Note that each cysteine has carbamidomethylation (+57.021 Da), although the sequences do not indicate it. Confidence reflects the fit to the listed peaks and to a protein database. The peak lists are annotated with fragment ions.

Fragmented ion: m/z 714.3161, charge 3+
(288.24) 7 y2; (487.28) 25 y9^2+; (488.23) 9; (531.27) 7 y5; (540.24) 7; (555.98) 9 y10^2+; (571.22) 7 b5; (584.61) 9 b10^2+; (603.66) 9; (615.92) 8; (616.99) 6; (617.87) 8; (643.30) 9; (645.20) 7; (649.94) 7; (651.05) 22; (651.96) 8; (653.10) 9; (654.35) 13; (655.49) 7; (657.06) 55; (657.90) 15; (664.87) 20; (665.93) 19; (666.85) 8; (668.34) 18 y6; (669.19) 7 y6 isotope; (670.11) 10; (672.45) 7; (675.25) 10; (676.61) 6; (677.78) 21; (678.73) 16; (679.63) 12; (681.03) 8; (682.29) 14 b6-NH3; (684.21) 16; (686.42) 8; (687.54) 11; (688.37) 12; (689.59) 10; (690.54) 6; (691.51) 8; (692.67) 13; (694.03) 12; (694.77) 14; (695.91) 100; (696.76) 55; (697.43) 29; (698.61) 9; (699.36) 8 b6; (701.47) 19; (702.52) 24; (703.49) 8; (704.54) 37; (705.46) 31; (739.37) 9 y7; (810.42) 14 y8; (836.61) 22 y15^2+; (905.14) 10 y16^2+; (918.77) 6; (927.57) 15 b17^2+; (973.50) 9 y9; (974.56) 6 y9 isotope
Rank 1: GDCHTQQGFHYAAHGGELR 99%
Chemical formula: C90H129N31O29S; Calculated monoisotopic mass: 2139.9293 Da; Share of listed intensity explained: 21%; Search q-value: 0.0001; Protein match: Gfo/Idh/MocA-like oxidoreductase N-terminal domain-containing protein (CHLRE_07g342750v5, A0A2K3DKJ3); Position in protein: 300-318; Protein's organism: Chlamydomonas reinhardtii; Residues the ladder does not order: G1-C3, Q7-F9, G15-E17, L18-R19

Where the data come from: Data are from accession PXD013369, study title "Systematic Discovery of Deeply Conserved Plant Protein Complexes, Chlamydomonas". Sample organism: Chlamydomonas reinhardtii. Recorded for this sample: run type: fraction series; material: whole cells; fraction: 50. Peptides were generated by digestion with trypsin. Ion dissociation was performed by CID. Expect fragment mass errors of up to 0.5 m/z.